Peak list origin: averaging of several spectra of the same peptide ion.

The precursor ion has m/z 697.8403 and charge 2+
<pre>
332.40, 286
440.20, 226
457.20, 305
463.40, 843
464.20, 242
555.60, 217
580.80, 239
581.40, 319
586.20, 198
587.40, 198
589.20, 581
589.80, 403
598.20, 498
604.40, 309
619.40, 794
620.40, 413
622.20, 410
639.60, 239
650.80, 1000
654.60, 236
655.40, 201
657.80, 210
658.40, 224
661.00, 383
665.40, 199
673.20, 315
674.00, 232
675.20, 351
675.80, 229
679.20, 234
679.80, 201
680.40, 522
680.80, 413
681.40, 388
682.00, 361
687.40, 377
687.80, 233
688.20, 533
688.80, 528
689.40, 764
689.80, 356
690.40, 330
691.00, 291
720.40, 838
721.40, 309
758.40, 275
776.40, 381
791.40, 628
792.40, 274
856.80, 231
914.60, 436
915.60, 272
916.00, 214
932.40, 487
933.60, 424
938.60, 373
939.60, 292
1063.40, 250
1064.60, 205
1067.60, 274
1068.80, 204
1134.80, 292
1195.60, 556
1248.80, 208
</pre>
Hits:
1. AQQEFATGVMANK: near certain, 99%
Modifications: none; Share of listed intensity explained: 41%; Backbone bonds with an ion: 8 of 12; Order not fixed by the main ion series: A1-Q2, G8-V9, A11-K13
Annotation: 440.20 [b4-NH3], 457.20 [b4], 463.40 [y4], 464.20 [y4 isotope], 586.20 [b5-H2O], 587.40 [b5-NH3], 604.40 [b5], 619.40 [y6], 620.40 [y6 isotope], 658.40 [b6-NH3], 675.20 [b6], 688.80 [precursor-H2O++], 720.40 [y7], 721.40 [y7 isotope], 758.40 [b7-H2O], 776.40 [b7], 791.40 [y8], 792.40 [y8 isotope], 932.40 [b9], 938.60 [y9], 1063.40 [b10], 1064.60 [b10 isotope], 1067.60 [y10], 1195.60 [y11]

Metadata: The sample was taken from Danio rerio. Tandem mass spectra were obtained by CID. MS2 resolution: low (0.5 m/z tolerance).